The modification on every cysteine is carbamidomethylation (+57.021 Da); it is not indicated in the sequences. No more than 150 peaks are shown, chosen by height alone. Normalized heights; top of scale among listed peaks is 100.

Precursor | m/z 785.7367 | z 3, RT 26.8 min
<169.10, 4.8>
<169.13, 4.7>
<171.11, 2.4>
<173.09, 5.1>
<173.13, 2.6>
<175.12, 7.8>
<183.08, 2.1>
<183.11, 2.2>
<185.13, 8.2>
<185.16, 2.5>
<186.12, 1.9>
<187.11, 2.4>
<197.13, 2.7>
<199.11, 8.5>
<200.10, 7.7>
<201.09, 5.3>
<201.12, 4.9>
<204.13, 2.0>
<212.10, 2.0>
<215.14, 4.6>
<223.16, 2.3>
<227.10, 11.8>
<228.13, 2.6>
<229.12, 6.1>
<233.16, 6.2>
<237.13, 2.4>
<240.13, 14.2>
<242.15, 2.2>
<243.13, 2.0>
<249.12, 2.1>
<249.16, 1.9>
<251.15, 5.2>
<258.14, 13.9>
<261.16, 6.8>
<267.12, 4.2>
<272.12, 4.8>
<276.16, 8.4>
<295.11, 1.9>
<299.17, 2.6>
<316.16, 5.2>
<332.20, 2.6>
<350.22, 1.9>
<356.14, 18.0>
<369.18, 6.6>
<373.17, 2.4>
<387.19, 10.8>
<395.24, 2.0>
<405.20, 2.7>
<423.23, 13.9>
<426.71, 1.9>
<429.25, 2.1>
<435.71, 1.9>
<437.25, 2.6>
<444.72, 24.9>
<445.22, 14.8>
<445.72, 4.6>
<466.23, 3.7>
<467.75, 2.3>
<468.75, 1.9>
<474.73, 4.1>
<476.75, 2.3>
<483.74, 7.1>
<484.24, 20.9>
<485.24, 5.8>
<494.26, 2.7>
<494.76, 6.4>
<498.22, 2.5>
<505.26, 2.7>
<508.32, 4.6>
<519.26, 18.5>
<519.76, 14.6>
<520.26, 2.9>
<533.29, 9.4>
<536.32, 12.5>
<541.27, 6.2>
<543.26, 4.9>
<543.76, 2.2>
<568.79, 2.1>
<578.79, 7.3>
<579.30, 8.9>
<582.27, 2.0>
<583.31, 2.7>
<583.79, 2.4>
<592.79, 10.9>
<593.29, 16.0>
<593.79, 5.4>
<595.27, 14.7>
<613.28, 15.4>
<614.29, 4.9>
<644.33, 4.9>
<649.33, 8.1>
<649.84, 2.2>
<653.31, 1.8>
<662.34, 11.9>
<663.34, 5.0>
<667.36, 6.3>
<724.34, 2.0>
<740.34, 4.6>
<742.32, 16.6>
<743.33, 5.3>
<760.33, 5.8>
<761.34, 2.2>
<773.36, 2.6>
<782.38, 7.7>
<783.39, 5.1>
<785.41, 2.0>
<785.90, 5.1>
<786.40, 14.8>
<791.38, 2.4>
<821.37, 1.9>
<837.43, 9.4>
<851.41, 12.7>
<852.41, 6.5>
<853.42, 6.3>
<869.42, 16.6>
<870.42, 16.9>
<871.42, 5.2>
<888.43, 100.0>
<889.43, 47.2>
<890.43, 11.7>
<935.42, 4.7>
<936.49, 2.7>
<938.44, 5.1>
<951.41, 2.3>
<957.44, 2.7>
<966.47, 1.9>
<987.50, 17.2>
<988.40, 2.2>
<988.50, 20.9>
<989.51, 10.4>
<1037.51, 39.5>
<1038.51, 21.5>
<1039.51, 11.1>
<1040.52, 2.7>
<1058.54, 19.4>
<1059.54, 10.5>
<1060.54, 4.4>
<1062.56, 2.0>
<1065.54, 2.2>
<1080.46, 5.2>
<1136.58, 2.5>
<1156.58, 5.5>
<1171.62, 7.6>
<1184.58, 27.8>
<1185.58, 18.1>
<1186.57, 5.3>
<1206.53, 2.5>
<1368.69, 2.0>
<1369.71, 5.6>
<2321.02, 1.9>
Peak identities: [(169.10, "b2-H2O"), (169.13, "VP-CO internal"), (171.11, "AV internal"), (185.13, "LA internal"), (187.11, "b2"), (197.13, "VP internal"), (199.11, "PE-CO internal"), (223.16, "HL-CO internal"), (227.10, "PE internal"), (233.16, "FL-CO internal"), (237.13, "VH internal"), (251.15, "HL internal"), (258.14, "y2-H2O"), (261.16, "FL internal"), (276.16, "y2"), (316.16, "PAF internal"), (332.20, "AFL internal"), (350.22, "VHL internal"), (356.14, "PEE internal"), (387.19, "y3-H2O"), (395.24, "a4"), (405.20, "y3"), (423.23, "b4"), (429.25, "PAFL internal"), (435.71, "y7-H2O 2+"), (437.25, "SVHL internal"), (444.72, "y7 2+"), (445.22, "y7 2+ isotope"), (445.72, "y7 2+ 2nd isotope"), (474.73, "b9-H2O 2+"), (483.74, "b9 2+"), (484.24, "PEEK internal"), (485.24, "PEEK internal isotope"), (494.26, "y8 2+"), (508.32, "a5"), (519.26, "b10 2+"), (519.76, "b10 2+ isotope"), (520.26, "b10 2+ 2nd isotope"), (533.29, "y4"), (536.32, "b5"), (583.79, "b11-H2O 2+"), (592.79, "b11 2+"), (593.29, "b11 2+ isotope"), (593.79, "b11 2+ 2nd isotope"), (613.28, "PEEKE internal"), (614.29, "PEEKE internal isotope"), (644.33, "y5-H2O"), (649.33, "b12 2+"), (649.84, "b12 2+ isotope"), (662.34, "y5"), (663.34, "y5 isotope"), (667.36, "b6"), (742.32, "PEEKEE internal"), (743.33, "PEEKEE internal isotope"), (782.38, "b7"), (783.39, "b7 isotope"), (791.38, "y6"), (851.41, "b8-H2O"), (852.41, "b8-H2O isotope"), (853.42, "b8-H2O 2nd isotope"), (869.42, "b8"), (870.42, "y7-H2O"), (871.42, "y7-H2O isotope"), (888.43, "y7"), (889.43, "y7 isotope"), (890.43, "y7 2nd isotope"), (966.47, "b9"), (987.50, "y8"), (988.50, "y8 isotope"), (989.51, "y8 2nd isotope"), (1037.51, "b10"), (1038.51, "b10 isotope"), (1039.51, "b10 2nd isotope"), (1040.52, "b10 3rd isotope"), (1058.54, "y9"), (1059.54, "y9 isotope"), (1060.54, "y9 2nd isotope"), (1156.58, "a11"), (1171.62, "y10"), (1184.58, "b11"), (1185.58, "b11 isotope"), (1186.57, "b11 2nd isotope"), (1368.69, "b13")]
Candidate peptides:
1) VSVHLMDSPAFLAVPEEKEEK (secure)
Modified residues: none
Elemental formula: C105H167N25O34S
Share of listed intensity explained: 76%
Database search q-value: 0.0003
Residues whose order the peaks leave open: V1-S2, V3-H4, E20-K21

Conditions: Cleaved with trypsin. Fragment spectra were generated by HCD and measured on Q Exactive.